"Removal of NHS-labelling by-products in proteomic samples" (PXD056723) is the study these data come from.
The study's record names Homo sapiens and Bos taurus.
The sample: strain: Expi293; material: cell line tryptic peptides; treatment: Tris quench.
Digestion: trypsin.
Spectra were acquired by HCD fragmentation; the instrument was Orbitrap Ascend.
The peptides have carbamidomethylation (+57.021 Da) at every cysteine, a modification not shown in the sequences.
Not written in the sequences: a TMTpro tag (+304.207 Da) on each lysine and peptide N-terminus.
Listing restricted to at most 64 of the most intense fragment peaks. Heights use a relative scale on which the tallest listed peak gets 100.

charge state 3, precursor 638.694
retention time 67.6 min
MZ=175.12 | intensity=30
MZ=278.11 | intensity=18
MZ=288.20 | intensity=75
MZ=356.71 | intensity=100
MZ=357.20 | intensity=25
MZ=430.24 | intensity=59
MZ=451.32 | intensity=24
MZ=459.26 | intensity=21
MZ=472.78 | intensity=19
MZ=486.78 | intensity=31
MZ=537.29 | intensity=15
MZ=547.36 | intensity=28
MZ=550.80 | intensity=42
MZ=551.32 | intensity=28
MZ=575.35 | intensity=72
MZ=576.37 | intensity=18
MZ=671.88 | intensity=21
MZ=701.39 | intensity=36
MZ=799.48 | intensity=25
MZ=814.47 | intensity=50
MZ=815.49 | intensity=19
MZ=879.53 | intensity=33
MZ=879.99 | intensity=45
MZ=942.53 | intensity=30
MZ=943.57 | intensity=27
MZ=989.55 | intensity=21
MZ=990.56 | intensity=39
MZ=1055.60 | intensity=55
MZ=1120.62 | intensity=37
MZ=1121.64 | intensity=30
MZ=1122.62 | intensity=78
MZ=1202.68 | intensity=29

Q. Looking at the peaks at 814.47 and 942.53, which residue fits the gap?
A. The match is glutamine (Q): gap 128.06, residue mass 128.06.

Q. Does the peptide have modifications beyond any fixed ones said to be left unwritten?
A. Negative.

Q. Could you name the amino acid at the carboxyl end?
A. Arginine (R)

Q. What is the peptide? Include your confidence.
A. {"NGVHFLQLELINGR": 0.99}

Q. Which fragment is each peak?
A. 175.12 = y1 | 459.26 = y4 | 701.39 = y6 | 814.47 = y7 | 942.53 = y8 | 1055.60 = y9 | 1202.68 = y10 | 575.35 = b3 | 356.71 = b4++ | 430.24 = b5++ | 486.78 = b6++ | 550.80 = b7++ | 671.88 = b9++ | 547.36 = a3

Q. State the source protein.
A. Guanine nucleotide-exchange factor SEC12 (PREB, Q9HCU5, Homo sapiens), residues 43 to 56.